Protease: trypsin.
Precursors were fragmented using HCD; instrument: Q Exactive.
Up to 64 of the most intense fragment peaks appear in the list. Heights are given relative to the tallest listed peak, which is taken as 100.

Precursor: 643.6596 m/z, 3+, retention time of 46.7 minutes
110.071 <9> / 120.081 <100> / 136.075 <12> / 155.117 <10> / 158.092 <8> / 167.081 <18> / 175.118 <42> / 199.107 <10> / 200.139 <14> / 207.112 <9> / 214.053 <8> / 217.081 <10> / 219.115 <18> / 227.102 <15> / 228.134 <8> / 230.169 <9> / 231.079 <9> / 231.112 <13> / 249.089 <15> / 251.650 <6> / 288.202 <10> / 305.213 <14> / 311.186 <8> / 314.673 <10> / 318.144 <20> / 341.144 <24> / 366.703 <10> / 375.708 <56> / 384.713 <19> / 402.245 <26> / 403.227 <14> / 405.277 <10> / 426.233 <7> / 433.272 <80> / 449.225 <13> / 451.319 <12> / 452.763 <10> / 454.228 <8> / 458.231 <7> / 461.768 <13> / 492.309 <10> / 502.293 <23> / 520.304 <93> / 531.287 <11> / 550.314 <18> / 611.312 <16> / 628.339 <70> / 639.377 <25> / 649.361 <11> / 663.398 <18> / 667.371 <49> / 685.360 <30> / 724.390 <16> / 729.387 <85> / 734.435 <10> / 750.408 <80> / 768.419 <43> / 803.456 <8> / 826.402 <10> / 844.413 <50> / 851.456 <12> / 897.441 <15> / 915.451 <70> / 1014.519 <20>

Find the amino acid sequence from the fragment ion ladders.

Precursor at m/z 643.6596 and 3+, hence neutral mass 1927.957 Da.

y ladder from the C-terminus, baseline water + proton = 19.018:
y1 175.118: +156.100 = R
y2 288.202: +113.084 = L/I
y3 402.245: +114.043 = N
y4 531.287: +129.042 = E
y5 628.339: +97.052 = P
y6 729.387: +101.048 = T
y7 844.413: +115.026 = D
Taking the last y ion from MH+ leaves 1084.55 = a gap of unknown composition

Stepping through the b ions from the N-terminus, beginning from a proton (1.007):
b1 433.272: +432.265 = Q with the terminal +304.21
b2 520.304: +87.032 = S
b3 667.371: +147.067 = F
b4 768.419: +101.048 = T
b5 915.451: +147.032 = M(+15.99)
b6 1014.519: +99.068 = V

b 1014.519 plus y 844.413 differs from the neutral mass plus two protons by 71.04 = A

The sequence assigned to this spectrum is (tmtpro)-QSFTM(ox)VADTPENLR, and its computed mass is 1927.963 Da. The mass differences alone cannot distinguish L from I.

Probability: 99%
Matched peaks: 175.118 is y1 +R | 288.202 is y2 +L | 402.245 is y3 +N | 531.287 is y4 +E | 628.339 is y5 +P | 314.673 is y5^2 | 729.387 is y6 +T | 844.413 is y7 +D | 458.231 is y8^2 +A | 433.272 is b1 +(tmtpro)-Q | 520.304 is b2 +S | 667.371 is b3 +F | 768.419 is b4 +T | 915.451 is b5 +M(ox) | 1014.519 is b6 +V | 158.092 is y1-NH3 | 611.312 is y5-NH3 | 826.402 is y7-H2O | 449.225 is y8-H2O^2 | 502.293 is b2-H2O | 649.361 is b3-H2O | 750.408 is b4-H2O | 851.456 is b5-CH4SO | 897.441 is b5-H2O | 405.277 is a1 | 492.309 is a2 | 639.377 is a3 | 199.107 is internal-TP | 200.139 is internal-NL-CO | 217.081 is internal-DT | 227.102 is internal-PE | 228.134 is internal-NL | 231.079 is internal-TM(ox)-H2O | 249.089 is internal-TM(ox) | 341.144 is internal-PEN | 454.228 is internal-PENL | 120.081 is immonium F | 305.213 is whole tag